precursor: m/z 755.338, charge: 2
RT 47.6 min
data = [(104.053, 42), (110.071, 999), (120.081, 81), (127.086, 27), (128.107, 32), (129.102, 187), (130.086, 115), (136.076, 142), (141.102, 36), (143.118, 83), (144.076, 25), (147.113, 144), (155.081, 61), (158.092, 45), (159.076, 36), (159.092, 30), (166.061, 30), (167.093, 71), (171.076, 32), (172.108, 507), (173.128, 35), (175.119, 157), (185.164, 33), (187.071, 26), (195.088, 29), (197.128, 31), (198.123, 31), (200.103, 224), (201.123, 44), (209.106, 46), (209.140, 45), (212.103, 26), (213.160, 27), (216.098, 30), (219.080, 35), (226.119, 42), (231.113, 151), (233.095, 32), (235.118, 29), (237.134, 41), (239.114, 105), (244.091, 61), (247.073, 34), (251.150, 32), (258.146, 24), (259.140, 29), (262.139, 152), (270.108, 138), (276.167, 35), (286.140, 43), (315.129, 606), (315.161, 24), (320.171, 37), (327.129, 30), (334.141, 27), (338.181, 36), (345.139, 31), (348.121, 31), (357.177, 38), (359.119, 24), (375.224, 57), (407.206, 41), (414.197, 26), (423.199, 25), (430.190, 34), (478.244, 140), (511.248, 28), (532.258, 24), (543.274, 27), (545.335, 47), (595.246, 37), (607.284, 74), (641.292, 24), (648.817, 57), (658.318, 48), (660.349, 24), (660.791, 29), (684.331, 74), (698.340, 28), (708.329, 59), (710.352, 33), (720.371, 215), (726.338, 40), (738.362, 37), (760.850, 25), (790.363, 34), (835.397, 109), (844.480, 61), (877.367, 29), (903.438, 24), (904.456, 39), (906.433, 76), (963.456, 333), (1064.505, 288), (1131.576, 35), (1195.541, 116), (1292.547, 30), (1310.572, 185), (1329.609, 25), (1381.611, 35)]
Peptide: (+57.02)-AADMTGADIEAMTR (confidence 85%)
Elemental formula: C59H100N18O24S2 | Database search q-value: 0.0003 | Precursor neutral mass: 1508.661 Da | Order not shown by the fragments: none
Marked peaks: b3 = 315.13, a2 = 172.11, y9 = 963.46, y10 = 1064.51, b2 = 200.10, y6 = 720.37, y12 = 1310.57, y1 = 175.12, y4 = 478.24, y11 = 1195.54, y7 = 835.40, y8 = 906.43, y5 = 607.28, int. GAD = 244.09, y1-NH3 = 158.09, imm M = 104.05, y3 = 407.21, int. GADI = 357.18, int. TG = 159.08, y2 = 276.17, int. DM-CO = 219.08, y13 = 1381.61, int. DM = 247.07, int. MT = 233.10, int. TGAD = 345.14, int. DMT = 348.12, y2-NH3 = 259.14, int. AD = 187.07

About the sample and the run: The sample was taken from Escherichia coli. The peptides come from proteins digested with trypsin. The mass spectrometer used was Q Exactive, with HCD as the fragmentation method.